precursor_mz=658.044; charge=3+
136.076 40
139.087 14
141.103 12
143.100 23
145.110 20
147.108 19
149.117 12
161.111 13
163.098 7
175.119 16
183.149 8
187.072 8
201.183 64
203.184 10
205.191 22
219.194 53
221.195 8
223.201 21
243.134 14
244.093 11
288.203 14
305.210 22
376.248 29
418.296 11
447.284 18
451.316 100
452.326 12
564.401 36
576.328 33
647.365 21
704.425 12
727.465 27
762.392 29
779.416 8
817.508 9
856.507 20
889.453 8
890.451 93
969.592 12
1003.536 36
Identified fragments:
| m/z | ion |
|---|---|
| 451.316 | y1+ +K(+304.21) |
| 564.401 | y2+ +L |
| 727.465 | y3+ +Y |
| 856.507 | y4+ +E |
| 969.592 | y5+ +I |
| 376.248 | b1+ +(+304.21)-A |
| 447.284 | b2+ +A |
| 576.328 | b3+ +E |
| 647.365 | b4+ +A |
| 762.392 | b5+ +D |
| 890.451 | b6+ +Q |
| 1003.536 | b7+ +I |
| 187.072 | AD internal |
| 243.134 | IE internal |
| 244.093 | DQ internal |
| 136.076 | immonium Y |
| 305.210 | intact tag |
Proposed sequence: (+304.21)-AAEADQIIEYLK(+304.21)
Certainty: 99%
Formula: C75[13C]14H146N20[15N]2O27 | Explained intensity: 58% | Bond coverage: 11 of 11 | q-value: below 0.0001 | Observed mass: 1971.110 Da | Residues the ladder does not order: none

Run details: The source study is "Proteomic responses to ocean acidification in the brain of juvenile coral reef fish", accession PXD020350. Source species: Acanthochromis polyacanthus. Experimental condition: material: whole brain; time: juvenile, 5 weeks old; extract: protein, tryptic peptides, SCX fractionated; mixed channels: control and elevated CO2 (short-term, long-term, inter-generational) for sensitive and tolerant parental phenotypes. Digestion was done with trypsin. The experiment used Q Exactive HF as its mass spectrometer.